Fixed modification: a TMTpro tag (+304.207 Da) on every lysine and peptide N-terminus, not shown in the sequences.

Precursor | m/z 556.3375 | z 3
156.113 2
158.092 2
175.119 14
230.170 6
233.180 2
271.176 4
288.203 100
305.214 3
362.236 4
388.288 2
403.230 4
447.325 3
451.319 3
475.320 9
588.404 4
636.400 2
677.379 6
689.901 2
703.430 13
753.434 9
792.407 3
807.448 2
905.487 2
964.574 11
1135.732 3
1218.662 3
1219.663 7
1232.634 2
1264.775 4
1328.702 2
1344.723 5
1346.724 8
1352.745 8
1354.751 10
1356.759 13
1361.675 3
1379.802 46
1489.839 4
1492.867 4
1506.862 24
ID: GIIDKEDLR
Confidence: firm, 99%
Modified residues: only the fixed ones | Error: -0.2 ppm | Explained intensity: 65% | Backbone bonds with an ion: 8 of 8 | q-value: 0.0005 | Termini: one end was not made by the enzyme | Residues whose order the peaks leave open: none
Annotated peaks:
  175.119 y1
  288.203 y2
  403.230 y3
  964.574 y5
  362.236 b1
  475.320 b2
  588.404 b3
  703.430 b4
  1135.732 b5
  1264.775 b6
  1379.802 b7
  158.092 y1-17
  271.176 y2-17
  447.325 a2
  677.379 DKE internal
  792.407 DKED internal
  305.214 tag ion

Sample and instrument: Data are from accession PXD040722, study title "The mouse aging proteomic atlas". The analysed material came from Mus musculus. Sample details: strain: C57BL/6J; genotype: wild type; mixed in run: ages 6, 15, 24 and 30 months. Protease used: trypsin. Measured on Orbitrap Fusion Lumos.